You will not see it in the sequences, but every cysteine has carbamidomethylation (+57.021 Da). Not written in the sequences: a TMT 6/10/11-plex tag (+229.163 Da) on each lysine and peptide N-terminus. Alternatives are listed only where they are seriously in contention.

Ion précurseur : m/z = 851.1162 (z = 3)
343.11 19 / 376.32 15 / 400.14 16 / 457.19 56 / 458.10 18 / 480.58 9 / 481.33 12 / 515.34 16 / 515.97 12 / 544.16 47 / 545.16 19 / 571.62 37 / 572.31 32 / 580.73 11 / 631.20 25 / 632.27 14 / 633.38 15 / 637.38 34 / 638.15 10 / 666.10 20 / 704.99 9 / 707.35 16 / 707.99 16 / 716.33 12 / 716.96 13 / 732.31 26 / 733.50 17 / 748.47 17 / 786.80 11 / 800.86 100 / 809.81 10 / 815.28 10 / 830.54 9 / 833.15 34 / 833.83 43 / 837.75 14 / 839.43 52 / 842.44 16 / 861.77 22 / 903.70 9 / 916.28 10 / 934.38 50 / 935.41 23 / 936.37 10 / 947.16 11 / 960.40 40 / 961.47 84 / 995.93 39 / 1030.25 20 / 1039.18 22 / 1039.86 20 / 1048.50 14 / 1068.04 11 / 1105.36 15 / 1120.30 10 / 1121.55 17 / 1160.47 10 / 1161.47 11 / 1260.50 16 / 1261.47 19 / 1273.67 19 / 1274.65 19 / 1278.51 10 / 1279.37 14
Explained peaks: b16²⁺ (961.47), y5 (457.19), y10 (934.38), y6 (544.16), b7 (960.40), b10²⁺ (637.38), y8 (732.31), y7 (631.20), y10 M+1 (935.41), b18-H2O²⁺ (1039.18), b11²⁺ (666.10), y6 M+1 (545.16), b10 (1273.67), y3 (343.11), y13-NH3 (1261.47), y5 M+1 (458.10), b5 (748.47), b12-H2O²⁺ (707.35), y13-H2O (1260.50), y4 (400.14), b18²⁺ (1048.50), b12²⁺ (716.33), y13 (1278.51), y10-H2O (916.28)
Proposed peptides:
* FSGNLLVSLLGTWSDTSSGGPAR: very high, 99%
Chemical formula: C110[13C]4H180N29[15N]O36
Theoretical neutral mass: 2550.3281 Da
Intensity explained: 45%
Backbone bonds with an ion: 12 of 22
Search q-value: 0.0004
From protein: Protein transport protein Sec61 subunit alpha isoform 1 (SEC61A1, P61619)
Organism: Homo sapiens
Neutral mass: 2550.327 Da
Stretches of unproven order: F1-L5, L6-V7, S8-L10, S14-D15, P21-R23

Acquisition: The analysed material came from Homo sapiens. Sample details: material: cells (streptavidin-enriched proximity-labeled proteins); genotype: doxycycline-inducible AT1R-APEX overexpression; extract: biotin-streptavidin enrichment; method: TMT multiplexed labeling, Orbitrap. The protease here was trypsin. Fragmentation mode: CID. Fragment masses are of low resolution, good to about 0.5 m/z.